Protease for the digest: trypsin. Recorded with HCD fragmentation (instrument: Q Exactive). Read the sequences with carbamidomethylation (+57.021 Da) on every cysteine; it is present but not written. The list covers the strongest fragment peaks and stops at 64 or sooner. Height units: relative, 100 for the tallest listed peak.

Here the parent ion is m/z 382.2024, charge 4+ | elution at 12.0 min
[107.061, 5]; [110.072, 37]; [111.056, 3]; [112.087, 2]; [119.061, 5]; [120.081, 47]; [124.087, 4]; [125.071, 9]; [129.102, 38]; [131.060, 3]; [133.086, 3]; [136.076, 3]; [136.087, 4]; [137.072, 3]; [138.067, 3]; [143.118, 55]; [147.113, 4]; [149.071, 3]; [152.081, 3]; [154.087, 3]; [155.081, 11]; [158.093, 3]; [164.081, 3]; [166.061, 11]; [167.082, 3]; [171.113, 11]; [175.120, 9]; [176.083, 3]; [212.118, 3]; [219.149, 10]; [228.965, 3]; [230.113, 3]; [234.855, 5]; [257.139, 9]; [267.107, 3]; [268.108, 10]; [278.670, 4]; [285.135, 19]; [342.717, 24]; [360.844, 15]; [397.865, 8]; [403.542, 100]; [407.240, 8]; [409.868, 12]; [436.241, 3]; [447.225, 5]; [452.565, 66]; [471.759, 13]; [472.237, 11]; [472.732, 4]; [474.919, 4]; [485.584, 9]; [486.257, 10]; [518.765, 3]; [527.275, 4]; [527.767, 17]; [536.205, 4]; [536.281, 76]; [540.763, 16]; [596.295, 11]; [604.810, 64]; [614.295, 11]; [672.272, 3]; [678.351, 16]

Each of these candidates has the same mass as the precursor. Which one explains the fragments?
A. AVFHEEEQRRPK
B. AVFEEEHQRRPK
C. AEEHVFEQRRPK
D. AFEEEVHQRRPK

A, that is, AVFHEEEQRRPK.

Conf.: 99%
Assignments:
  403.542 y9^3
  536.281 y8^2
  452.565 y10^3
  604.810 y9^2
  143.118 a2
  120.081 immonium F
  129.102 y1-H2O
  110.072 immonium H
  342.717 y5^2
  285.135 int. FH
  527.767 y8-NH3^2
  678.351 y10^2
  471.759 y7^2
  171.113 b2
  596.295 y9-NH3^2
  257.139 int. FH-CO
  485.584 y11^3
  407.240 y6^2
  147.113 y1
  527.275 y8-H2O^2
  267.107 int. HE
  112.087 immonium R-NH3